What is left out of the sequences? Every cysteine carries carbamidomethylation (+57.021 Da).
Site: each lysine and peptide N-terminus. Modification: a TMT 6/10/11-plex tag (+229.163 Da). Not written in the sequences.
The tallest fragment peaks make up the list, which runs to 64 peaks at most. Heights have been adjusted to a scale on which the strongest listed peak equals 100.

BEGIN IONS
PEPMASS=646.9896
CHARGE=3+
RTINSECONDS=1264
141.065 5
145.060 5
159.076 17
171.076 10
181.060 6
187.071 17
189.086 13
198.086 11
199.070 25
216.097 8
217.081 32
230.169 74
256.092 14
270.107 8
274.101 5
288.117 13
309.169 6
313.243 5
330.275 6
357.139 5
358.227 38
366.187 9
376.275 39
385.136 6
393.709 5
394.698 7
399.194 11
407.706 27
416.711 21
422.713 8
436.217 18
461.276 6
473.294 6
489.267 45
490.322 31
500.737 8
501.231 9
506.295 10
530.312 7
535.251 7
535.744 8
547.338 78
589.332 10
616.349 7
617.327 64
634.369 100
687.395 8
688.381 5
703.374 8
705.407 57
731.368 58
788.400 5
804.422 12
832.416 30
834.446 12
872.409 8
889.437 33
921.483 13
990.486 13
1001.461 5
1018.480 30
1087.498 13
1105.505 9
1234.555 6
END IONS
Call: QMQNTGESEASGNK (very high, 99%)
Formula: C72[13C]8H133N21[15N]2O30S
Calculated mass: 1937.9518 Da
Error: -2.5 ppm
Intensity explained: 83%
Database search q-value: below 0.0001
From protein: Interferon-induced protein with tetratricopeptide repeats 3 (IFIT3, O14879)
Precursor neutral mass: 1937.947 Da
Peaks accounted for:
int. TG-H2O: 141.065
int. SG: 145.060
int. TG: 159.076
int. GE: 187.071
int. ES-CO: 189.086
int. NT-H2O: 198.086
int. ES-H2O: 199.070
int. NT: 216.097
int. ES: 217.081
whole tag: 230.169
int. GES-H2O: 256.092
int. TGE-H2O: 270.107
int. GES: 274.101
int. TGE: 288.117
b1: 358.227
y1: 376.275
a2: 461.276
y2-NH3: 473.294
b2: 489.267
y2: 490.322
y3-NH3: 530.312
y3: 547.338
a3: 589.332
b3: 617.327
y4: 634.369
y5-H2O: 687.395
y5-NH3: 688.381
a4: 703.374
y5: 705.407
b4: 731.368
a5: 804.422
b5: 832.416
y6: 834.446
b6-NH3: 872.409
b6: 889.437
y7: 921.483
a7: 990.486
b7-NH3: 1001.461
b7: 1018.480
b8-H2O: 1087.498
b8: 1105.505
b9: 1234.555

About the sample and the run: Source species: Homo sapiens. Protein cleavage by trypsin. Spectra were recorded on Orbitrap Fusion using HCD fragmentation.